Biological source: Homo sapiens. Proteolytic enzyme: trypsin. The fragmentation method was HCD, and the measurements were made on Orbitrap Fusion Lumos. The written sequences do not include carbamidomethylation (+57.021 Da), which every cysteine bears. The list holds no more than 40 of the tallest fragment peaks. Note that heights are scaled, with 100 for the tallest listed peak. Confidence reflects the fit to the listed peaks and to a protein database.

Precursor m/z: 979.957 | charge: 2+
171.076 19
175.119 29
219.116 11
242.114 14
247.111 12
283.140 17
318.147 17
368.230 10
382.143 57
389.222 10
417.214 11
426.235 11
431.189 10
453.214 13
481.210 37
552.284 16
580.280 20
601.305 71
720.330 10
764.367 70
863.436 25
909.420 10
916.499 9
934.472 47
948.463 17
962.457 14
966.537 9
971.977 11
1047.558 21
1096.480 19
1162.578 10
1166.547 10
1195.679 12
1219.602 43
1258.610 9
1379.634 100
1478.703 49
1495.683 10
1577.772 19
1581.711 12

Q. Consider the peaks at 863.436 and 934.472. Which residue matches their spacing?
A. gap=71.036; residue=alanine (A); residue mass=71.037

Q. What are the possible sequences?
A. YAM[+15.9949]VVCGDIAVYPSGNAR
Probability correct: 0.99
Not ruled out: nothing close

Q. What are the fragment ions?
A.
| m/z | ion |
|---|---|
| 1379.634 | y13 |
| 601.305 | y6 |
| 764.367 | y7 |
| 382.143 | b3 |
| 1478.703 | y14 |
| 934.472 | y9 |
| 1219.602 | y12 |
| 481.210 | b4 |
| 175.119 | y1 |
| 863.436 | y8 |
| 1047.558 | y10 |
| 580.280 | b5 |
| 1577.772 | y15 |
| 1096.480 | b10 |
| 318.147 | b3-64 |
| 552.284 | a5 |
| 242.114 | internal-PSG |
| 453.214 | a4 |
| 1581.711 | b15-18 |
| 247.111 | internal-M[+15.9949]V |
| 417.214 | b4-64 |
| 219.116 | internal-M[+15.9949]V-28 |
| 1162.578 | y11 |